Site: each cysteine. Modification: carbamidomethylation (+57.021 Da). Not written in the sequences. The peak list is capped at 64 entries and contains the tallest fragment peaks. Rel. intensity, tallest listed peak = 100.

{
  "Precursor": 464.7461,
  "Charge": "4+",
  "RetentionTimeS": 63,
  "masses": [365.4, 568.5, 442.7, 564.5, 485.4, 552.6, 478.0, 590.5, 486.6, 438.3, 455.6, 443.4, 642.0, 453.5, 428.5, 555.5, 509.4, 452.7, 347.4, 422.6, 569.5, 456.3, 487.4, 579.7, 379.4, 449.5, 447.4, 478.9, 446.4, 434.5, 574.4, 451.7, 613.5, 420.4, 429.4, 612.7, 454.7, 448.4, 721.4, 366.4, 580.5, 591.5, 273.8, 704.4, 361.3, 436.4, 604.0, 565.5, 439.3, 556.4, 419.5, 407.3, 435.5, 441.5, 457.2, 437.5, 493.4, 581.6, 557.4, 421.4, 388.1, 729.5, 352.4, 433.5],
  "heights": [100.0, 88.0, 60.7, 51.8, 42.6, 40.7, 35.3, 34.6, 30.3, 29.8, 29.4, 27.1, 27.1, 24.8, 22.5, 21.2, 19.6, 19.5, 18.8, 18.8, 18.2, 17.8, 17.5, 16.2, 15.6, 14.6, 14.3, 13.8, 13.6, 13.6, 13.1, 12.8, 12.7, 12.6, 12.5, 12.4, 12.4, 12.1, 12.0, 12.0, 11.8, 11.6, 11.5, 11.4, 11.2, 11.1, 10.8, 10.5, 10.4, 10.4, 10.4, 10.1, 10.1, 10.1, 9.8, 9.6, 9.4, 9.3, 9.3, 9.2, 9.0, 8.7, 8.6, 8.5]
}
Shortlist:
1. SNKPFFYQDPFPLKK, 0.99
Mods: none; Share of listed intensity explained: 38%; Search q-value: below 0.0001; Measured neutral mass: 1854.955 Da; Order not shown by the fragments: K3-F5, Q8-D9, P10-F11, P12-K15
Ions assigned: y4 at 485.4 | y6 at 729.5 | y6++ at 365.4 | y9++ at 568.5 | y10++ at 642.0 | y13+++ at 552.6 | y14+++ at 590.5 | b5 at 574.4 | b6 at 721.4 | b7++ at 442.7 | b9++ at 564.5

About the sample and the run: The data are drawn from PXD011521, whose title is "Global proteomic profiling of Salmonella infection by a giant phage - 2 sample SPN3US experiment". The digesting enzyme was trypsin. Mass spectrometer: LTQ Orbitrap Velos. Fragment masses are of low resolution, good to about 0.5 m/z.